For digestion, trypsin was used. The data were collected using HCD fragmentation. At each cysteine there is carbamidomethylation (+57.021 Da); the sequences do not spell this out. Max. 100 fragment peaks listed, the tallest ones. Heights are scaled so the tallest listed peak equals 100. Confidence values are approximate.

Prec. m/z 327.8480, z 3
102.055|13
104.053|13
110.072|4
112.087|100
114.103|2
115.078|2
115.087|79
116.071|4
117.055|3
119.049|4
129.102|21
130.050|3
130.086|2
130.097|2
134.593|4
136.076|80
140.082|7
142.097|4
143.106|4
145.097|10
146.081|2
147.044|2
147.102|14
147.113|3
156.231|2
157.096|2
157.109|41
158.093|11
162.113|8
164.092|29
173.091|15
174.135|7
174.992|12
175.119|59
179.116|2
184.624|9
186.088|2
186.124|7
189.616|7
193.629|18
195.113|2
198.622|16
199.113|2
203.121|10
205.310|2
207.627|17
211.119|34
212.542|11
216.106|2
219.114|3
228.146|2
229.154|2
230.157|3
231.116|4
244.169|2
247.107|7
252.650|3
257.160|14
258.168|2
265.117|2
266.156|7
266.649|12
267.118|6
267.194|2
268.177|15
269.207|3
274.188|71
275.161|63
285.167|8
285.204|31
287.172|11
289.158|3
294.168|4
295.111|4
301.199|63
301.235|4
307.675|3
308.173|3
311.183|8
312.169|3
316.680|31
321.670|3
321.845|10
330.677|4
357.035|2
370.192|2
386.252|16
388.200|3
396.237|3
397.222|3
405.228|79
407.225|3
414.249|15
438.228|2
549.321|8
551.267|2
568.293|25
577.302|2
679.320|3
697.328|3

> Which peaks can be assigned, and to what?
| m/z | ion |
|---|---|
| 102.055 | immonium E |
| 104.053 | immonium M |
| 112.087 | immonium R-NH3 |
| 134.593 | b(2)-NH3++ |
| 136.076 | immonium Y |
| 143.106 | b(2)++ |
| 157.109 | y(1)-H2O |
| 158.093 | y(1)-NH3 |
| 175.119 | y(1) |
| 198.622 | b(3)-H2O++ |
| 199.113 | b(3)-NH3++ |
| 207.627 | b(3)++ |
| 257.160 | y(2)-NH3 |
| 267.194 | b(2)-H2O |
| 268.177 | b(2)-NH3 |
| 274.188 | y(2) |
| 285.204 | b(2) |
| 289.158 | b(4)++ |
| 321.845 | precursor-H2O+++ |
| 386.252 | a(3) |
| 388.200 | y(3)-NH3 |
| 396.237 | b(3)-H2O |
| 397.222 | b(3)-NH3 |
| 405.228 | y(3) |
| 414.249 | b(3) |
| 551.267 | y(4)-NH3 |
| 568.293 | y(4) |
| 679.320 | y(5)-H2O |
| 697.328 | y(5) |

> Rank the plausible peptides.
RKEYMVR
How sure: 98%

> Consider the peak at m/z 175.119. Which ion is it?
The identity of the m/z 175.119 peak is y(1): the last residue (R), charge 1+.

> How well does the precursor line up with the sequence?
Calculated m/z: 327.8481; error: -0.4 ppm.